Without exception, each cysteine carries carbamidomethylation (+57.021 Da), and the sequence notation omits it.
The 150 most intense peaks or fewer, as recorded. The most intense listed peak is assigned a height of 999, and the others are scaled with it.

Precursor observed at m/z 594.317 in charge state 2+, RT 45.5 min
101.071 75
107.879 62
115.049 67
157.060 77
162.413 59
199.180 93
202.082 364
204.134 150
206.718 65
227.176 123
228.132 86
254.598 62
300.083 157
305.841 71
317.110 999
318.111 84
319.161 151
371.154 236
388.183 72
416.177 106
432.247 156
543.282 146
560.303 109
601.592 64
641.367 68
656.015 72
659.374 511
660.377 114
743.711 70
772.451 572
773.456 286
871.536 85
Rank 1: SNDVIVQLN[+0.9840]GK
Probability: 0.99
Other contenders: nothing close
Modified residues: deamidation on N9
Calculated monoisotopic mass: 1186.6194 Da
Share of listed intensity explained: 78%
Observed mass: 1186.619 Da
Fragment assignments:
ion	m/z
Imm-Q	101.07
b2	202.08
y2	204.13
VQ internal	228.13
b3-17	300.08
b3	317.11
b3 isotope	318.11
y3	319.16
a4	388.18
b4	416.18
y4	432.25
y5-17	543.28
y5	560.30
y6	659.37
y6 isotope	660.38
y7	772.45
y7 isotope	773.46
y8	871.54

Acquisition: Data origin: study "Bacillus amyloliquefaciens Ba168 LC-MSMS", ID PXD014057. Source species: Bacillus amyloliquefaciens. Conditions of this sample: strain: Ba168 (CGMCC 6462); material: culture supernatant proteins; medium: inorganic nitrogen medium (glucose, ammonium sulfate); time: 72 h; extract: ammonium sulfate precipitate, tryptic digest. The enzyme used for digestion was trypsin. Data acquired on Q Exactive.